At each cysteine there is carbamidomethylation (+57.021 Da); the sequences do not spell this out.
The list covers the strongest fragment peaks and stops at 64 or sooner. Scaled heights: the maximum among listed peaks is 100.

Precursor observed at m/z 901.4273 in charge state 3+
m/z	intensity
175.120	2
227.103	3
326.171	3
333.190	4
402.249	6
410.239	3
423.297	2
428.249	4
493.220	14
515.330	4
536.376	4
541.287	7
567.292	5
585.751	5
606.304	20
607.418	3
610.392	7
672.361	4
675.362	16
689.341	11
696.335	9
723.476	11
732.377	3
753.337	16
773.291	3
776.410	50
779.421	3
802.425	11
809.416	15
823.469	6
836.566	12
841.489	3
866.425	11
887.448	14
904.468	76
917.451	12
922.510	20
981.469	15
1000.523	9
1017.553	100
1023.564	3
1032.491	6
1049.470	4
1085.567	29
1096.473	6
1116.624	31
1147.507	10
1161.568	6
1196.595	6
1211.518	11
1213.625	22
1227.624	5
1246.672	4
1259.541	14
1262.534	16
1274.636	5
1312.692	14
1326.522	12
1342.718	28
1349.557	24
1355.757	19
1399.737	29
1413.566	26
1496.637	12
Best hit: GVLSAIQTAVTTFSDDDDLM(+15.99)LCASR
Reliability: 99%
Mods: oxidation on M20; Error: +1.0 ppm; Matched intensity: 25%; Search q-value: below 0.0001; Measured neutral mass: 2701.260 Da; Order not fixed by the main ion series: G1-A5, I6-A9, V10-F13, A23-S24
Marked peaks: [(175.12, "y1"), (333.19, "y3"), (410.24, "b5-H2O"), (428.25, "b5"), (493.22, "y4"), (606.30, "y5"), (689.34, "y6-CH4SO"), (753.34, "y6"), (802.43, "y7-CH4SO"), (823.47, "b9-H2O"), (841.49, "b9"), (866.43, "y7"), (917.45, "y8-CH4SO"), (1023.56, "b11-H2O"), (1096.47, "y9"), (1147.51, "y10-CH4SO"), (1211.52, "y10"), (1262.53, "y11-CH4SO"), (1326.52, "y11"), (1413.57, "y12"), (1496.64, "y13-CH4SO")]
Probably mixed in: TKAPLVLIAEDFGPEVLQTCIINR [z=3] - y3 402.25, y4 515.33, b6 610.39, y5 675.36, b7 723.48, y6 776.41, b8 836.57, y7 904.47, y8 1017.55, y9 1116.62, y11 1342.72, b13 1355.76, y12 1399.74

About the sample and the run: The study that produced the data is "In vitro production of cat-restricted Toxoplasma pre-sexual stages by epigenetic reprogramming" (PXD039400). The study covers Homo sapiens and Toxoplasma gondii RH. Conditions of this sample: strain: RH AP2XII-1 mAID / AP2XI-2 mAID; material: infected human foreskin fibroblast cells; genotype: AP2XII-1 and AP2XI-2 conditional double knockdown (auxin-inducible degron); treatment: indole-3-acetic acid (AP2 depletion); time: 48 h; medium: DMEM with 10% fetal bovine serum. Digestion protease: trypsin. These spectra were measured on Q Exactive HF.